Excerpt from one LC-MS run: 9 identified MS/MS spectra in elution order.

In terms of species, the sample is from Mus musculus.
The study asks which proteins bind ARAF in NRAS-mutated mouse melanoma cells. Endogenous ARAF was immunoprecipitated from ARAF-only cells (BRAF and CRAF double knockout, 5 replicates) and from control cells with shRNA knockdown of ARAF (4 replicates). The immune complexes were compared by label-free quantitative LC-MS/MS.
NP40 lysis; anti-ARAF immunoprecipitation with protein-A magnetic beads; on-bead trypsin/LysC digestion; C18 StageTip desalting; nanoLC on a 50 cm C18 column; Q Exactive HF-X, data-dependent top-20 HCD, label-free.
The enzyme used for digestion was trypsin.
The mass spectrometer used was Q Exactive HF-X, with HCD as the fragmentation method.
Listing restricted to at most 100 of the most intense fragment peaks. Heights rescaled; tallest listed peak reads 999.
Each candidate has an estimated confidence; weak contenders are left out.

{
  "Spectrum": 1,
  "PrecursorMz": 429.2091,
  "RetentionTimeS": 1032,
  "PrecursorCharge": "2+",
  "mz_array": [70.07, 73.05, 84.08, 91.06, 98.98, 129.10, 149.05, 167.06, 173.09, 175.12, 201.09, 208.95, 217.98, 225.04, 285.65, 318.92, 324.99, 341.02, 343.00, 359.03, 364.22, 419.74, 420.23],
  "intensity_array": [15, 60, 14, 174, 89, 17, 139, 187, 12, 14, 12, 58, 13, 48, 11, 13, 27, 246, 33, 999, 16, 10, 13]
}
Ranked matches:
  AESPGPGSR	90%
Chemical formula: C34H56N12O14; Precursor mass error: -0.3 ppm; Measured neutral mass: 856.404 Da
Fragment assignments:
immonium P: 70.07
a2: 173.09
y1: 175.12
b2: 201.09
y6 2+: 285.65

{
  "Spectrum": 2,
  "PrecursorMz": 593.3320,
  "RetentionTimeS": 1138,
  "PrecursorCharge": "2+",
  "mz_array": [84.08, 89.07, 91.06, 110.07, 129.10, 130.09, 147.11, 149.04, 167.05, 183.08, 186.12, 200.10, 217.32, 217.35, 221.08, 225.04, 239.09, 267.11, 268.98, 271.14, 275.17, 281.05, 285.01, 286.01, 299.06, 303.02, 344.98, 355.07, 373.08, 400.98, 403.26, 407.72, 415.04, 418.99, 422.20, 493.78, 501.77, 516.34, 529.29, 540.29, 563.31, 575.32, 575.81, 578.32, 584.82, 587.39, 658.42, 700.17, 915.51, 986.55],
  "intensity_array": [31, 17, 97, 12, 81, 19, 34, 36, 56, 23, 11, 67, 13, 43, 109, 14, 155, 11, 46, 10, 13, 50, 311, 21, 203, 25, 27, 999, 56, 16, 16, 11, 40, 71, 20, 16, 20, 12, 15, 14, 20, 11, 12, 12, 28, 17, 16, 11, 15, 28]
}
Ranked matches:
  AQAEQAALKQK	90%
Chemical formula: C50H88N16O17; Precursor mass error: -1.6 ppm; Measured neutral mass: 1184.649 Da
Fragment assignments:
immonium K-NH3: 84.08
y1-H2O: 129.10
y1-NH3: 130.09
y1: 147.11
b2-NH3: 183.08
b2: 200.10
b3: 271.14
y2: 275.17
y3: 403.26
y9 2+: 493.78
y4: 516.34
p-NH3 2+: 584.82
y5: 587.39
y6: 658.42
y8: 915.51
y9: 986.55

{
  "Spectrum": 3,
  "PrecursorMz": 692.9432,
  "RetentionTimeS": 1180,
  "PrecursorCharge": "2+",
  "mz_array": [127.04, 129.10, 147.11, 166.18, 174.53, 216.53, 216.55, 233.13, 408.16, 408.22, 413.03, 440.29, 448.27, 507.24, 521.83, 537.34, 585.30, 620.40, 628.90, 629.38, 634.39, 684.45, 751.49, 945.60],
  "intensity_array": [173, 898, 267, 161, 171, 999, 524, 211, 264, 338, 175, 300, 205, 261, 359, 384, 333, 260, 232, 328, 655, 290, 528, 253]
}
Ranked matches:
  RAGPIKKPPPPVK	90%
Chemical formula: C65H113N19O14; Precursor mass error: +0.3 ppm; Measured neutral mass: 1383.872 Da
Fragment assignments:
y1-H2O: 129.10
y1: 147.11
y4: 440.29
b10 2+: 521.83
y5: 537.34
y6: 634.39
b7: 751.49
b9: 945.60

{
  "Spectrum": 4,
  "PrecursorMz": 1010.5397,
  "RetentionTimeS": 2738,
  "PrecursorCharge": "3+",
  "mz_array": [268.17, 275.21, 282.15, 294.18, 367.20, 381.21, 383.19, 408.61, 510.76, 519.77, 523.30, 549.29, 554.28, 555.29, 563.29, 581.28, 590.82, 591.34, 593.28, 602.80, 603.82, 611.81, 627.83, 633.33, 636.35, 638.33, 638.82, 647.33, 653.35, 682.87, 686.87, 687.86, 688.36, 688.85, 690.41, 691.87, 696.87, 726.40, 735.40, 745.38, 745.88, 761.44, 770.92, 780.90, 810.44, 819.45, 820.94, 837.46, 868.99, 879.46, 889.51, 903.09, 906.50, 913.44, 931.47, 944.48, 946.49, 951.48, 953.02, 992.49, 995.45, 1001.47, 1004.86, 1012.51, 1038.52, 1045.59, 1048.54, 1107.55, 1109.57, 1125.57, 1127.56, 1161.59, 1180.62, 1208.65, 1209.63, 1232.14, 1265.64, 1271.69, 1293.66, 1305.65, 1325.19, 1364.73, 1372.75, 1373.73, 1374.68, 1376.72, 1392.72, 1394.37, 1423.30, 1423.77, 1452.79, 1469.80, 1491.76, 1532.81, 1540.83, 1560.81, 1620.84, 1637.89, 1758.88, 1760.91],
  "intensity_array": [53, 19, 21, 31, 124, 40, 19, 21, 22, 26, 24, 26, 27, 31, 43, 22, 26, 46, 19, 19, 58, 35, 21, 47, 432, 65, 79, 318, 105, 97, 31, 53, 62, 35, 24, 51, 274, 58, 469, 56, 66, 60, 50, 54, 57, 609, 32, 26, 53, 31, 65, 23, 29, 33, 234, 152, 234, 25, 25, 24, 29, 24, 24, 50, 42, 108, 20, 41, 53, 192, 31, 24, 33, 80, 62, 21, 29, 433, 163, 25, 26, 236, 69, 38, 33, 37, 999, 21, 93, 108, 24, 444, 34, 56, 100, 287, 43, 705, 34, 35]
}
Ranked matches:
  SPPVSVNRNSSPAVPAPTPEGVQAVNTTKK	99%
Chemical formula: C130H217N39O44; Precursor mass error: +1.0 ppm; Measured neutral mass: 3028.597 Da
Fragment assignments:
internal-PAV: 268.17
y2: 275.21
b3: 282.15
internal-PPV: 294.18
internal-PAPT: 367.20
b4: 381.21
internal-PEGV: 383.19
b10-H2O 2+: 510.76
b10 2+: 519.77
y10 2+: 523.30
b6-H2O: 549.29
b11-H2O 2+: 554.28
b11 2+: 563.29
y5: 591.34
b12-H2O 2+: 602.80
b12 2+: 611.81
y12-NH3 2+: 627.83
y12 2+: 636.35
b13-H2O 2+: 638.33
b13-NH3 2+: 638.82
b13 2+: 647.33
y13 2+: 686.87
b14-H2O 2+: 687.86
b14-NH3 2+: 688.36
y6: 690.41
b14 2+: 696.87
y14-H2O 2+: 726.40
y14 2+: 735.40
b15 2+: 745.38
b15 2+ 13C: 745.88
y7: 761.44
y15 2+: 770.92
b16 2+: 780.90
y16-H2O 2+: 810.44
y16 2+: 819.45
b17-NH3 2+: 820.94
b8: 837.46
y17 2+: 868.99
y8: 889.51
y19 2+: 953.02
p-NH3 3+: 1004.86
b21-H2O 2+: 1012.51
b10: 1038.52
y10: 1045.59
b11-H2O: 1107.55
b11: 1125.57
b24-H2O 2+: 1161.59
y24 2+: 1232.14
y12: 1271.69
b13: 1293.66
y26 2+: 1325.19
a14: 1364.73
y13: 1372.75
b14: 1392.72
y14-NH3: 1452.79
y14: 1469.80
a16: 1532.81
y15: 1540.83
b16: 1560.81
y16-NH3: 1620.84
y16: 1637.89

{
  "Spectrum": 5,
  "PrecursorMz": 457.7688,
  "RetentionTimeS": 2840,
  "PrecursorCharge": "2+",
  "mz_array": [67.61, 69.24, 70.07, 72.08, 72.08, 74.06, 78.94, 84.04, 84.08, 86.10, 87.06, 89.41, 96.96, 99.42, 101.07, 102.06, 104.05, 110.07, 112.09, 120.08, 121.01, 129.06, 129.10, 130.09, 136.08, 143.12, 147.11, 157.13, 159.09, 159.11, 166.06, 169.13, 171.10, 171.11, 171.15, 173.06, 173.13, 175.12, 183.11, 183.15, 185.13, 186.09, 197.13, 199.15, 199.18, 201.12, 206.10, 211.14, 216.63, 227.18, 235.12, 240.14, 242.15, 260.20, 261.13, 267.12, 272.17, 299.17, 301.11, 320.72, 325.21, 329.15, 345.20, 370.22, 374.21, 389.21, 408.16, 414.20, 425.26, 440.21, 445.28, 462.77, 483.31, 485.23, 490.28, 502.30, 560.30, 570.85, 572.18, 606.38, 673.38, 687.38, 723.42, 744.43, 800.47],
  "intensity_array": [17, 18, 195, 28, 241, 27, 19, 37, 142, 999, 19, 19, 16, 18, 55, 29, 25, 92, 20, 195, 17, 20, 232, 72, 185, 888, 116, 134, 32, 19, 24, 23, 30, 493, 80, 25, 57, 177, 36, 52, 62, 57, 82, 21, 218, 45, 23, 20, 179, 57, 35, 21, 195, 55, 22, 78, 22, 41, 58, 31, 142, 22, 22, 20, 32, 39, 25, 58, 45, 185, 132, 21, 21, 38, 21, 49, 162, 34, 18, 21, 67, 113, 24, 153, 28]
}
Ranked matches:
  GLALDGQLK	99%
Chemical formula: C40H71N11O13; Precursor mass error: -0.3 ppm; Measured neutral mass: 913.523 Da
Fragment assignments:
immonium Q-NH3: 84.04
immonium K-NH3: 84.08
immonium L/I: 86.10
immonium Q: 101.07
y1-H2O: 129.10
y1-NH3: 130.09
a2: 143.12
y1: 147.11
internal-LA-CO: 157.13
b2: 171.11
internal-DG: 173.06
internal-LA: 185.13
internal-GQ: 186.09
b3: 242.15
y2: 260.20
internal-GQL: 299.17
internal-DGQ: 301.11
internal-LDGQ: 414.20
y4: 445.28
y5: 560.30
y6: 673.38
y7: 744.43

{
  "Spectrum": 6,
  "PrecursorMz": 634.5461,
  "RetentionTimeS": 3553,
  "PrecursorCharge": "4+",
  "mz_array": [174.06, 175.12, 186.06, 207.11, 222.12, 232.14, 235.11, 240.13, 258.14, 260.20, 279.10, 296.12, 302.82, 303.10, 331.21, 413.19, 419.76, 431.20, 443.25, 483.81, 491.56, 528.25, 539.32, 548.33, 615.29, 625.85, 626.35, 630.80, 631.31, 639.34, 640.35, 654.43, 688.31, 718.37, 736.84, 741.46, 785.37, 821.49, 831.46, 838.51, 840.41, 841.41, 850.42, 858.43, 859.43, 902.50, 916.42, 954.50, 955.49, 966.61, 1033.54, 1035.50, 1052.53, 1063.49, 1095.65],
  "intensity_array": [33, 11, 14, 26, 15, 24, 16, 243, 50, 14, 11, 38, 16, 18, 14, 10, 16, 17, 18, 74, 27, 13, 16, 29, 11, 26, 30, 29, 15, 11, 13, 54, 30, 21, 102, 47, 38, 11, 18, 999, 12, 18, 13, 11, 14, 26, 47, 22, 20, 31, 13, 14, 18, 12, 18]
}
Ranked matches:
  QERLEEMFPDEMDTPRDVAAR	90%
Chemical formula: C105H167N31O38S2; Precursor mass error: +0.9 ppm; Measured neutral mass: 2534.155 Da
Fragment assignments:
y1: 175.12
y8 2+: 443.25
y13 3+: 491.56
y11 2+: 630.80
y12 2+: 688.31
y13 2+: 736.84
b6: 785.37
b7: 916.42
b8: 1063.49

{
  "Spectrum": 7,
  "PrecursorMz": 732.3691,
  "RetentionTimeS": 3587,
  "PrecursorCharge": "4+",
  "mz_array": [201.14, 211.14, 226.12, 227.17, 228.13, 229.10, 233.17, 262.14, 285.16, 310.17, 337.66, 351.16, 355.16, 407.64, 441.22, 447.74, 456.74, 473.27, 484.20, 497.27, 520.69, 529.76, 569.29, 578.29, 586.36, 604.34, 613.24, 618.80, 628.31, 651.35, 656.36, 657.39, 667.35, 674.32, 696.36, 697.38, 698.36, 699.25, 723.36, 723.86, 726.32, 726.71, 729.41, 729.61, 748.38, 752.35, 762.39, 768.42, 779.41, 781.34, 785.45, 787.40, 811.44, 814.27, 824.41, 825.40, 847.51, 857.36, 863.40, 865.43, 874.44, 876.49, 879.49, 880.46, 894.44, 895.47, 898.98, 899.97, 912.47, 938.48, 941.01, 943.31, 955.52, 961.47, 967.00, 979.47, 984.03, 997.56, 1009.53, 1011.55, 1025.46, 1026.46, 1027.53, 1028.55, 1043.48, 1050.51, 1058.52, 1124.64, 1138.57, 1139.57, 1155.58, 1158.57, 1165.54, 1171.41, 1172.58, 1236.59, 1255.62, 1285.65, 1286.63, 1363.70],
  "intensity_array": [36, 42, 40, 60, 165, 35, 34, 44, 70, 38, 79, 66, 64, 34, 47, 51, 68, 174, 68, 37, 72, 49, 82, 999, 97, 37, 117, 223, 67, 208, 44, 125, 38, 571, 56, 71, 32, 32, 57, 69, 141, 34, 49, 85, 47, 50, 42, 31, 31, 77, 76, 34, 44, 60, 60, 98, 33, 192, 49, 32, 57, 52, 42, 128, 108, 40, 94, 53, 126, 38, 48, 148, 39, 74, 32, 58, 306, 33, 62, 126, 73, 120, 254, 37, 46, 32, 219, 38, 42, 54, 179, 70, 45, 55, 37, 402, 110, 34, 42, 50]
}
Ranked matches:
  KSAEPLANTVLASETEEEGNAQALGPTAK	90%
Chemical formula: C123H204N34O48; Precursor mass error: -3.2 ppm; Measured neutral mass: 2925.447 Da
Fragment assignments:
y5-H2O 2+: 228.13
b9-H2O 2+: 447.74
b9 2+: 456.74
y5: 473.27
b10-H2O 2+: 497.27
y6: 586.36
y7: 657.39
b7: 697.38
b15-NH3 2+: 748.38
y8-NH3: 768.42
y8: 785.45
b8: 811.44
b9-NH3: 895.47
b9: 912.47
y11-H2O: 1009.53
b10: 1011.55
y21 2+: 1058.52
b11: 1124.64
y12-H2O: 1138.57
y12-NH3: 1139.57
y13: 1285.65

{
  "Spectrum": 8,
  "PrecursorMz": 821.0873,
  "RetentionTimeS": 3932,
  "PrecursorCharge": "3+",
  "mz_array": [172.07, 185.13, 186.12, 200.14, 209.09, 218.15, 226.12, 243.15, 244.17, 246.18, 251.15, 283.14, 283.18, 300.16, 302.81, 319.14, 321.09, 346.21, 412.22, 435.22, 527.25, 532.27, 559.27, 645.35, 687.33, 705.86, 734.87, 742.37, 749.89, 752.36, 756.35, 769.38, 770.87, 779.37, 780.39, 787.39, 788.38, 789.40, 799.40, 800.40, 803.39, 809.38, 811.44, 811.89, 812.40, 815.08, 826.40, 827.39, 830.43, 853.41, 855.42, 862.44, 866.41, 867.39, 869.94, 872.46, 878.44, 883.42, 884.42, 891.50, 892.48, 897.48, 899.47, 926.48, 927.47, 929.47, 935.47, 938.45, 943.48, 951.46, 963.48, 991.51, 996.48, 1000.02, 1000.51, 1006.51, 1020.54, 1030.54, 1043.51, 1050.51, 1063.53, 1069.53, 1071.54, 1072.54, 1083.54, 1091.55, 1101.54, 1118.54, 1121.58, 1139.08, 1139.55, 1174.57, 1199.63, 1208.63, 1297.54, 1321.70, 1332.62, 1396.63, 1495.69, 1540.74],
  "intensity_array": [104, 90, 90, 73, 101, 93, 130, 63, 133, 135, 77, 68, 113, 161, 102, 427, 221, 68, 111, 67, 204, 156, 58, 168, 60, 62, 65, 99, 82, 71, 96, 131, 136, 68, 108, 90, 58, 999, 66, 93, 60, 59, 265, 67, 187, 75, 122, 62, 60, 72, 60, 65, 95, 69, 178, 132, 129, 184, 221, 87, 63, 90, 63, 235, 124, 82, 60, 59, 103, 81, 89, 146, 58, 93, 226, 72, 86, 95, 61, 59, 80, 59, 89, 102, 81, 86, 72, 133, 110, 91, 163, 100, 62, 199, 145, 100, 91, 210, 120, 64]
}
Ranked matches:
  LADYFIVVGYDHEKPGPGEGLGK	90%
Chemical formula: C114H169N27O34; Precursor mass error: +3.1 ppm; Measured neutral mass: 2460.240 Da
Fragment assignments:
b2: 185.13
y2-H2O: 186.12
b3: 300.16
y14 2+: 742.37
y15 2+: 770.87
y9: 811.44
y16-NH3 2+: 811.89
p-H2O 3+: 815.08
y17 2+: 869.94
y18 2+: 926.48
b17 2+: 951.46
y19-NH3 2+: 991.51
y19 2+: 1000.02
y20-H2O 2+: 1072.54
y21 2+: 1139.08
y22 2+: 1174.57
y15: 1540.74

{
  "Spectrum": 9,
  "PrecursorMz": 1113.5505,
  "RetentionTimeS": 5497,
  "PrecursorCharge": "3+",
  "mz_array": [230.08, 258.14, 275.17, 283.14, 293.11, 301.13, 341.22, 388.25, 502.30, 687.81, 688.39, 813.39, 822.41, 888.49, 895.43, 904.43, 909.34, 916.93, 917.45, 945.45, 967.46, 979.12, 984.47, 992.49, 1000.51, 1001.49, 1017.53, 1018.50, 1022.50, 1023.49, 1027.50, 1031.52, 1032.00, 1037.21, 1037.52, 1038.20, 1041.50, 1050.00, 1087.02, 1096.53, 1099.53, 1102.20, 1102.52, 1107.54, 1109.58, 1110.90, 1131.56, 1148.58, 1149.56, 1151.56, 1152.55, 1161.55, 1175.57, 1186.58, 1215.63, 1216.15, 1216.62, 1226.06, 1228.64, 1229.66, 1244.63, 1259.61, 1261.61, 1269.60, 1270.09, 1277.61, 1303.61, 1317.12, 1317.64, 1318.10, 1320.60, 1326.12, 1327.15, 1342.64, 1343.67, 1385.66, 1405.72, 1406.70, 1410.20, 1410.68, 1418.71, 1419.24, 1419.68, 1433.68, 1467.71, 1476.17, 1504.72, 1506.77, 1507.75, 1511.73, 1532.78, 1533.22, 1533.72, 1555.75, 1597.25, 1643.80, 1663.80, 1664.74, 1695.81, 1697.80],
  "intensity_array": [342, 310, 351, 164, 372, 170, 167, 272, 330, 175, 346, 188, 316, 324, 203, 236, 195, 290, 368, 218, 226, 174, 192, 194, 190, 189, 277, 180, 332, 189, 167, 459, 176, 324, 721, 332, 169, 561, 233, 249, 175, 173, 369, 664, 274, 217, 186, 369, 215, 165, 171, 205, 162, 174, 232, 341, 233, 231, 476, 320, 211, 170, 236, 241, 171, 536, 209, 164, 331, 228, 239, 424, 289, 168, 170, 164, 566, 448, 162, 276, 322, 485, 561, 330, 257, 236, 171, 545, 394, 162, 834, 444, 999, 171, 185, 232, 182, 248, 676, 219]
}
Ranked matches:
  NDSWGSFDLRAAIVYHTKEMESIWNLQK	99%
Chemical formula: C150H224N40O45S; Precursor mass error: +3.2 ppm; Measured neutral mass: 3337.630 Da
Fragment assignments:
b2: 230.08
y2-NH3: 258.14
y2: 275.17
internal-YH: 301.13
y3: 388.25
y4: 502.30
y13 2+: 822.41
y7: 888.49
y14-NH3 2+: 895.43
b8: 909.34
b16 2+: 916.93
b17 2+: 967.46
y8-NH3: 1000.51
y16-NH3 2+: 1001.49
y8: 1017.53
b18-H2O 2+: 1022.50
b18 2+: 1031.52
b19-H2O 2+: 1087.02
p-H2O 3+: 1107.54
y9-NH3: 1131.56
y9: 1148.58
b20-H2O 2+: 1152.55
b20 2+: 1161.55
y20 2+: 1215.63
b21 2+: 1226.06
y10-H2O: 1259.61
b22 2+: 1269.60
y10: 1277.61
b23-H2O 2+: 1317.12
b23-NH3 2+: 1317.64
b12: 1320.60
b23 2+: 1326.12
y11: 1405.72
y24-NH3 2+: 1410.20
b24-NH3 2+: 1410.68
y24 2+: 1418.71
b13: 1433.68
b25 2+: 1476.17
y12: 1506.77
y13: 1643.80
b15: 1695.81